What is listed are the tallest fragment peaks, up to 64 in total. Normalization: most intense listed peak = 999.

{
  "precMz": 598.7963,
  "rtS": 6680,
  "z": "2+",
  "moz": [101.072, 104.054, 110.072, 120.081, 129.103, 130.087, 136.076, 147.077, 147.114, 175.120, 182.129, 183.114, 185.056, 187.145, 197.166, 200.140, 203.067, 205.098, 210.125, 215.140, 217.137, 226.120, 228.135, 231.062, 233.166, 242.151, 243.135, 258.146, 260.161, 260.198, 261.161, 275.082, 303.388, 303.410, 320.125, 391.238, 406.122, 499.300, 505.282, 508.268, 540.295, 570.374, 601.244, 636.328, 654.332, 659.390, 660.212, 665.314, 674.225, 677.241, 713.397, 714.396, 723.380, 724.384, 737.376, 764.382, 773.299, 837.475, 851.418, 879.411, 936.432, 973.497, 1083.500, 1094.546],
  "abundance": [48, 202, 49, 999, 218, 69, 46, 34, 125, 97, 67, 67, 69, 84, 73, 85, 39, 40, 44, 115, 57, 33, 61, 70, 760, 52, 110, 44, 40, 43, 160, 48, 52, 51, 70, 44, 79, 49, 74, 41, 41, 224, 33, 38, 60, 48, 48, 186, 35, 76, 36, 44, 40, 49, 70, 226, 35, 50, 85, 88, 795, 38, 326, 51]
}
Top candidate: IFGDVC(+57.02)NMLK
Confidence: 0.99
Other possibilities: -
PTMs: carbamidomethylation on C6 | Monoisotopic mass: 1195.5730 Da | Precursor error: +4.3 ppm | Intensity explained: 63% | Backbone bonds with an ion: 9 of 9 | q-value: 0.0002 | Species: Drosophila melanogaster | Measured neutral mass: 1195.578 Da | Specificity: one end was not made by the enzyme | Stretches of unproven order: none
Peak labels:
- 104.054: imm(M)
- 120.081: imm(F)
- 129.103: y1-18
- 130.087: y1-17
- 147.114: y1
- 205.098: int. FG
- 233.166: a2
- 260.198: y2
- 261.161: b2
- 275.082: int. C(+57.02)N
- 320.125: int. FGD
- 391.238: y3
- 406.122: int. C(+57.02)NM
- 505.282: y4
- 665.314: y5
- 764.382: y6
- 879.411: y7
- 936.432: y8
- 1083.500: y9

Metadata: The sample was obtained from Drosophila melanogaster. Proteins were subjected to digestion with trypsin. Fragmentation: HCD.